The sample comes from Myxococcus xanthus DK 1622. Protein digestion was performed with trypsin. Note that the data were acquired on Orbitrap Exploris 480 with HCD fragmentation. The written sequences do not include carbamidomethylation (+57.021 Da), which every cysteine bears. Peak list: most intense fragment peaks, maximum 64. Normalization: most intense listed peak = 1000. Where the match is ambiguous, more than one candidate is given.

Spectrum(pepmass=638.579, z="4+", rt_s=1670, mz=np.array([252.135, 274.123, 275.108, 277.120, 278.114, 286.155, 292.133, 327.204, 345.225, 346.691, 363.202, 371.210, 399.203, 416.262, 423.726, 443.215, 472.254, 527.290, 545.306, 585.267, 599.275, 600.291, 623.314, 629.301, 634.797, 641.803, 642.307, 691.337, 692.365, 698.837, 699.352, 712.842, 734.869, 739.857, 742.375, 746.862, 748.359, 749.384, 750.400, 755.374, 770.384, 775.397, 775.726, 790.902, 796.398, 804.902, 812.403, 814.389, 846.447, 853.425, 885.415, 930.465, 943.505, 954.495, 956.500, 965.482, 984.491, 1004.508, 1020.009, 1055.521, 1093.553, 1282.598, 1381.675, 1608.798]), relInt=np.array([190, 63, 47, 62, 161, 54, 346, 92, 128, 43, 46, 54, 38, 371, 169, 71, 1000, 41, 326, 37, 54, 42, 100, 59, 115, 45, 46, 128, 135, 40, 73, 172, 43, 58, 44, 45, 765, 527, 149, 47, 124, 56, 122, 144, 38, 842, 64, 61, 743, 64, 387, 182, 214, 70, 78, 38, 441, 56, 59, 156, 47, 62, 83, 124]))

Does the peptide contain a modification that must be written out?
No, nothing to report.

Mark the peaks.
y3+ 345.225, y4+ 416.262, y5+ 545.306, y6+ 692.365, y6++ 346.691, y7+ 749.384, y8+ 846.447, y8++ 423.726, y9+ 943.505, y9++ 472.254, y18++ 954.495, y19++ 1020.009, y20+++ 742.375, y21+++ 775.397, b3+ 327.204, b12++ 712.842, b13++ 748.359, b14+ 1608.798, b14++ 804.902, b15++ 853.425, b17++ 930.465, y5-H2O+ 527.290, b13-NH3++ 739.857, b14-NH3++ 796.398, internal PPG 252.135, internal FE 277.120, internal VW 286.155, internal PPGF 399.203, y21+++ M+1 775.726

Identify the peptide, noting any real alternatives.
- VQVWMSHGDRVEALPPGFEAIGR [99%]

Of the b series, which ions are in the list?
b3, b12, b13, b14, b15 and b17.

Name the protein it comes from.
GMP synthase [glutamine-hydrolyzing] (guaA, Q1D5W6), residues 129 to 151.